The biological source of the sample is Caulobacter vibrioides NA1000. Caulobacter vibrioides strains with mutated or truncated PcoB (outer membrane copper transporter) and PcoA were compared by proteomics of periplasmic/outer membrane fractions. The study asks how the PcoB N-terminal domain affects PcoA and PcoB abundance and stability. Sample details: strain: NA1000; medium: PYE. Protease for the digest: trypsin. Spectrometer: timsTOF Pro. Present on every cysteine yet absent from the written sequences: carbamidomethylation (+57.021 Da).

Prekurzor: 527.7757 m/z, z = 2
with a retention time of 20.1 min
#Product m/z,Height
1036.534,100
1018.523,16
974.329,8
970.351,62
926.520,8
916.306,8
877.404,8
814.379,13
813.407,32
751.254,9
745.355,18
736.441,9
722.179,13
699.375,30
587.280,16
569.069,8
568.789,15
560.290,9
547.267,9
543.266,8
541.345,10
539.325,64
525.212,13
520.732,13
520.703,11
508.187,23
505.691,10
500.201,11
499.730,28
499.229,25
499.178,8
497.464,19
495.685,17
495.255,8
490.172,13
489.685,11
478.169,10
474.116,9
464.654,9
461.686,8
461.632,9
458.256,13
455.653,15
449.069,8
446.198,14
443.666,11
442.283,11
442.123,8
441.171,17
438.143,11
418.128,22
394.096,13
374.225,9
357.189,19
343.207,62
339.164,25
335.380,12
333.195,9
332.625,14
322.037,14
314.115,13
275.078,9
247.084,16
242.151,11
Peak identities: 343.207 = y(3); 442.283 = y(4); 539.325 = y(5); 699.375 = y(6); 813.407 = y(7); 242.151 = b(2); 339.164 = b(3)-NH3
Sequence: QLNCPVPAR [0.99]
Elemental formula: C44H75N15O13S
Matched intensity: 22%
Bond coverage: 5 of 8
Protein match: Uncharacterized protein (CCNA_01026, A0A0H3C6A8)
Location: 147-155
Stretches of unproven order: Q1-L2, P7-R9